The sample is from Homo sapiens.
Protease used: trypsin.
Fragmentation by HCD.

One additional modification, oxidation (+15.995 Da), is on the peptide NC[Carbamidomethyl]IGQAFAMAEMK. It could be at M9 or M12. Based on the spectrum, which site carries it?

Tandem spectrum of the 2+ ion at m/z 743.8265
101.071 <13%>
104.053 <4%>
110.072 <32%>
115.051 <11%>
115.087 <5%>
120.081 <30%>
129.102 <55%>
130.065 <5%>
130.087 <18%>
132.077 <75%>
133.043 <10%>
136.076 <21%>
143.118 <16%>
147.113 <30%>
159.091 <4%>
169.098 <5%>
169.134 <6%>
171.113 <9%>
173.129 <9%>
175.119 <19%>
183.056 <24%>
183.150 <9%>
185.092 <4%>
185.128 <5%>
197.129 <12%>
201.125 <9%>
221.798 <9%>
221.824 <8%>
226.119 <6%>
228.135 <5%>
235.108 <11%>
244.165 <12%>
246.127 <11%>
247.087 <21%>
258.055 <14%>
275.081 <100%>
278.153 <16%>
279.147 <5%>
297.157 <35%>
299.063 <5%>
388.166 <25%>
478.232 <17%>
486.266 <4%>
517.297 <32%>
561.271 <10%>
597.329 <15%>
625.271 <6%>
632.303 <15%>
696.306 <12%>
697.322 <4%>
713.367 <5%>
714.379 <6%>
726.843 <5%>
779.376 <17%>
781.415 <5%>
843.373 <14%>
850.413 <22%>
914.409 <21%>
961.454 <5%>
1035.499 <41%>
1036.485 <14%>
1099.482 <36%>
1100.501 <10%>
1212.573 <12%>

y2 at 278.153 and y4 at 478.232 can be explained by M9 but not by M12. The site is M9: NC[Carbamidomethyl]IGQAFAM[Oxidation]AEMK.

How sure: 0.99
What each peak is: 147.11 is y1 +K, 278.15 is y2 +M, 478.23 is y4 +AE, 625.27 is y5 +M[Oxidation], 696.31 is y6 +A, 843.37 is y7 +F, 914.41 is y8 +A, 1099.48 is y10 +GQ, 1212.57 is y11 +I, 275.08 is b2 +NC[Carbamidomethyl], 388.17 is b3 +I, 129.10 is y1-H2O, 130.09 is y1-NH3, 561.27 is y5-CH4SO, 632.30 is y6-CH4SO, 779.38 is y7-CH4SO, 850.41 is y8-CH4SO, 258.06 is b2-NH3, 247.09 is a2, 101.07 is immonium Q, 104.05 is immonium M, 120.08 is immonium F, 133.04 is immonium C(cam)